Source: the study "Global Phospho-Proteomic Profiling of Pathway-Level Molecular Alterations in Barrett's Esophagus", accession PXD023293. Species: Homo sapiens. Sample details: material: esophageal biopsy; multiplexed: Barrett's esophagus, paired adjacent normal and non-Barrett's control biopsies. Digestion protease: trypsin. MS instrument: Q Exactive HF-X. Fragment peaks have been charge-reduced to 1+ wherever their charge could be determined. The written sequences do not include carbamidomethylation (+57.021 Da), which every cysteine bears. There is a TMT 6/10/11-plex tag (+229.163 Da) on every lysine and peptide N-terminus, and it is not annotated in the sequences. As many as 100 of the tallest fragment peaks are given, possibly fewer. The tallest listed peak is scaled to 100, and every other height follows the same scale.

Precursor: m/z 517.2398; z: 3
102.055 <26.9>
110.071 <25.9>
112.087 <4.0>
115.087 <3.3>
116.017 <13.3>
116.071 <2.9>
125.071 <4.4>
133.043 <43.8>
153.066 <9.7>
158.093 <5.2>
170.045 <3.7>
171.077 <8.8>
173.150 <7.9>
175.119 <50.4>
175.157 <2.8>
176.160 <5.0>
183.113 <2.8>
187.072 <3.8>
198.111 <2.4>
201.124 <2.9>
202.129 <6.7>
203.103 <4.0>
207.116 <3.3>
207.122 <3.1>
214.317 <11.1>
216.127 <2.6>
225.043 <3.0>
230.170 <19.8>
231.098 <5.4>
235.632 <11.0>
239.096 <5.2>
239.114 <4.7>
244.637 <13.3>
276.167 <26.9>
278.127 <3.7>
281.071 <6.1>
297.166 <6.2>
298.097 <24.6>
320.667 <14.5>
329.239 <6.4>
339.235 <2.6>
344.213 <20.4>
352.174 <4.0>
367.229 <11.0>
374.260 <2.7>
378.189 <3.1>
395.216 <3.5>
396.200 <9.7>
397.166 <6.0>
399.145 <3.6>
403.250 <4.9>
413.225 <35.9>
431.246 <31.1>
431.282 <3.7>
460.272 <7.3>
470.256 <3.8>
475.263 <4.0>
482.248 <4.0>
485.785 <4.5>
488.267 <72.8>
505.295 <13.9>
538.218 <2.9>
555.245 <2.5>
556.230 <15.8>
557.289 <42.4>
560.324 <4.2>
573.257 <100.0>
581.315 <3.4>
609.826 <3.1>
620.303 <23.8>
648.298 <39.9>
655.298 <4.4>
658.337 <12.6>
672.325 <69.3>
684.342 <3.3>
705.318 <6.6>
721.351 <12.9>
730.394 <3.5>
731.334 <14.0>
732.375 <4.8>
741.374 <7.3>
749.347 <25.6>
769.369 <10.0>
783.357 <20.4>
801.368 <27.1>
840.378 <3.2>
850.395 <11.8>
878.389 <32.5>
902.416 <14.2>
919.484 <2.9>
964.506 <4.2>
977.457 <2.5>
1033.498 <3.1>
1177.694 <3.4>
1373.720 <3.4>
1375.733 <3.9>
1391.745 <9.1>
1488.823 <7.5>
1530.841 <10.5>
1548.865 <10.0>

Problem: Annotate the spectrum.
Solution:
immonium E	102.055
immonium H	110.071
immonium R-NH3	112.087
immonium C(cam)	133.043
y1-NH3	158.093
y1	175.119
y3-H2O^2+	198.111
internal TE-CO	203.103
y3^2+	207.116
intact tag	230.170
internal TE	231.098
internal HT	239.114
y2	276.167
y4-H2O^2+	278.127
internal CH	298.097
b1	344.213
y3-H2O	395.216
y3-NH3	396.200
internal VCH	397.166
internal CHT	399.145
a2	403.250
y3	413.225
b2	431.246
a3	460.272
b3-H2O	470.256
b3	488.267
y4-H2O	555.245
y4-NH3	556.230
y4	573.257
a4	620.303
b4	648.298
y5-NH3	655.298
y5	672.325
a5	721.351
b5-H2O	731.334
b5	749.347
y6-H2O	783.357
y6	801.368
a6	850.395
b6	878.389
y7	902.416
b7	977.457

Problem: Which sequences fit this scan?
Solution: NSGCTEVCHTR, 99%

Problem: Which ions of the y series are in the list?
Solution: y1, y2, y3, y4, y5, y6 and y7.

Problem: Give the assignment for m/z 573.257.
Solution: It is y4 at m/z 573.257: the last 4 residues (CHTR), charge 1+.

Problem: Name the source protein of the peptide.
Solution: Sodium-dependent organic anion transporter (SLC10A6, Q3KNW5), residues 323 to 333.